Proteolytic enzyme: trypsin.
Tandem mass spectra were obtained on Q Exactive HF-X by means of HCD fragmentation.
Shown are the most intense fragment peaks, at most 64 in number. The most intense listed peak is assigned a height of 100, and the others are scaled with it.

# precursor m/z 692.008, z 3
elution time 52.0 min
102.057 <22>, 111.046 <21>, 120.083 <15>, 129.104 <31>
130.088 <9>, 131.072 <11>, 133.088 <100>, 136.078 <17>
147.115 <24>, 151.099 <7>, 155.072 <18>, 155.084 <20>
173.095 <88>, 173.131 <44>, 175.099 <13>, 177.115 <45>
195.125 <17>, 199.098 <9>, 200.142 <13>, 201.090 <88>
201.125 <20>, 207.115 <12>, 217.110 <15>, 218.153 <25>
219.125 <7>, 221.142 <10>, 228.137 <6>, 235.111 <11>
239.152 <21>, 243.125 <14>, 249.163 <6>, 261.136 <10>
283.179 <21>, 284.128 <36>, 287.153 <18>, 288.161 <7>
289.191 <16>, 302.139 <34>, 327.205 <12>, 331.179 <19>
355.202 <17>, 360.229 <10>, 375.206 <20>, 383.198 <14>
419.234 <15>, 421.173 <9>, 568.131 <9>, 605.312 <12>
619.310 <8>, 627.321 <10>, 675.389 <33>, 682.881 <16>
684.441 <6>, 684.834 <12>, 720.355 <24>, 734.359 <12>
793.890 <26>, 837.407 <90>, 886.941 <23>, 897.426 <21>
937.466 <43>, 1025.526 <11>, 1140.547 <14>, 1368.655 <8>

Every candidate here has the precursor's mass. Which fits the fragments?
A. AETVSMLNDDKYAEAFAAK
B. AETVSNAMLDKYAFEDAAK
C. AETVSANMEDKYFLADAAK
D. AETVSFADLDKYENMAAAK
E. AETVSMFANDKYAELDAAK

Candidate D: AETVSFADLDKYENMAAAK. Ion matches (b and y): 9 for A, 9 for B, 9 for C, 19 for D and 10 for E.

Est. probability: 99%
Peak identities: immonium E (102.057), immonium F (120.083), y1-H2O (129.104), y1-NH3 (130.088), immonium Y (136.078), y1 (147.115), a2 (173.095), y2-H2O (200.142), b2 (201.090), y2-NH3 (201.125), int(SF-CO) (207.115), y2 (218.153), int(SF) (235.111), b3-H2O (284.128), int(TVS) (288.161), y3 (289.191), b3 (302.139), y4 (360.229), b4-H2O (383.198), y6 (605.312), y11^2+ (627.321), y12^2+ (684.834), y13^2+ (720.355), y7 (734.359), y14^2+ (793.890), y15^2+ (837.407), y16^2+ (886.941), y8 (897.426), y17^2+ (937.466), y9 (1025.526), y10 (1140.547), y12 (1368.655)